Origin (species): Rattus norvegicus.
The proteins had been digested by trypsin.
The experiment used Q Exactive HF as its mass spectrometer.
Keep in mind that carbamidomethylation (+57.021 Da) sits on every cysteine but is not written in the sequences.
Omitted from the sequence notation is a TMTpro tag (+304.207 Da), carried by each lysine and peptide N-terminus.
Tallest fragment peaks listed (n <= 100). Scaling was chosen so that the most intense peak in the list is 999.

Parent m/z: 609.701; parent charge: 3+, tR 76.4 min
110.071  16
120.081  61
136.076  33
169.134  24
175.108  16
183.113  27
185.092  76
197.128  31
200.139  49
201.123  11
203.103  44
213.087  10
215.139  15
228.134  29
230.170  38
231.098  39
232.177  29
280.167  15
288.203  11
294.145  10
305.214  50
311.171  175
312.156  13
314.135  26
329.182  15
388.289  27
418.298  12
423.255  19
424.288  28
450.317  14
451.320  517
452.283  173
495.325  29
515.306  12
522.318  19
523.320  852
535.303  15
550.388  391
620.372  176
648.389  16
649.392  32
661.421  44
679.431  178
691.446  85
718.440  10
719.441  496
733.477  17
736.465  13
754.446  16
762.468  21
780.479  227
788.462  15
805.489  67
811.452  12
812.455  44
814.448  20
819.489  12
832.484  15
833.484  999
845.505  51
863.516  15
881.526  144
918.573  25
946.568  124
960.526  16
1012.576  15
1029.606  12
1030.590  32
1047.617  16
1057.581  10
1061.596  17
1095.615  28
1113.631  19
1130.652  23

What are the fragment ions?
b5 = 833.484 | b2 = 523.320 | y1 = 451.320 | b4 = 719.441 | y2 = 550.388 | y4 = 780.479 | y3 = 679.431 | b3 = 620.372 | int(PVN) = 311.171 | b1 = 452.283 | y5 = 881.526 | b6 = 946.568 | a4 = 691.446 | int(TT-18) = 185.092 | a5 = 805.489 | immonium F = 120.081 | tag ion = 305.214 | int(NI-28) = 200.139 | y3-18 = 661.421 | int(TT) = 203.103 | int(TE) = 231.098 | b7-17 = 1030.590 | int(PV) = 197.128 | int(NI) = 228.134 | a2 = 495.325 | a1 = 424.288 | a6 = 918.573 | int(PV-28) = 169.134 | b8-18 = 1130.652 | y4-18 = 762.468 | b7 = 1047.617 | int(TT-28) = 175.108 | y5-18 = 863.516 | int(IT) = 215.139 | int(NIT) = 329.182 | b7-18 = 1029.606 | int(TE-18) = 213.087

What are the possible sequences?
FAPVNITTEVK
Reliability: 0.99